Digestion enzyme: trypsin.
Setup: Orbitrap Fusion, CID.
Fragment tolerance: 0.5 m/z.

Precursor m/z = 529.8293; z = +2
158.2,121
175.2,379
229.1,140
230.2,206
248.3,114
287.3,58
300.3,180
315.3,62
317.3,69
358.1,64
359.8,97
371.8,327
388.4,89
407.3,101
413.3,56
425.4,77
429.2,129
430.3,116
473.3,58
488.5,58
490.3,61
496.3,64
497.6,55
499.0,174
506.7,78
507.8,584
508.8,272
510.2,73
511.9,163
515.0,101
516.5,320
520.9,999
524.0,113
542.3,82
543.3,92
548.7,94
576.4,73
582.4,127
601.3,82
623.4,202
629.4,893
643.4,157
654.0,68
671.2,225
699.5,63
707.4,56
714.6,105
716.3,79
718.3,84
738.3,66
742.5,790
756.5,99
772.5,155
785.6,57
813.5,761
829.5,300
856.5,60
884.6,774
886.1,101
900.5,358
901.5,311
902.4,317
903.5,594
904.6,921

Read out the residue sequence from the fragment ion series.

With a charge of 2+, the precursor at m/z 529.8293 amounts to 1057.644 Da as a neutral molecule.

Starting from water plus a proton (19.018), the y series reads from the C-terminus:
y1 175.2: +156.2 = R
y3 317.3: +142.1 = tentatively A + A
y5 543.3: +226.0 = a gap that fits E + P, or L/I + L/I (order open)
y6 671.2: +127.9 = Q
y7 772.5: +101.3 = T
Interval from the last y ion to the full peptide (MH+): 286.2 = G with the terminal +229.16

Start at 1.007 (a proton) and follow the b series from the N-terminus:
b1 287.3: +286.3 = G with the terminal +229.16
b2 388.4: +101.1 = T
b3 516.5: +128.1 = Q
b4 629.4: +112.9 = L/I
b5 742.5: +113.1 = L/I
b6 813.5: +71.0 = A
b7 884.6: +71.1 = A
From the final b ion to the full peptide (MH+, water subtracted): 156.0 = R

With a calculated mass of 1057.645 Da, (tmt)-GTQLLAAR is the matched peptide. The mass differences alone cannot distinguish L from I.

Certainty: high
Fragment assignments: 520.9 (prec-H2O++), 629.4 (b4), 742.5 (b5), 884.6 (b7), 813.5 (b6), 175.2 (y1), 516.5 (b3), 671.2 (y6), 772.5 (y7), 229.1 (y2-NH3), 158.2 (y1-NH3), 543.3 (y5), 388.4 (b2), 317.3 (y3), 856.5 (a7), 287.3 (b1), 488.5 (a3), 785.6 (a6), 413.3 (y4-NH3)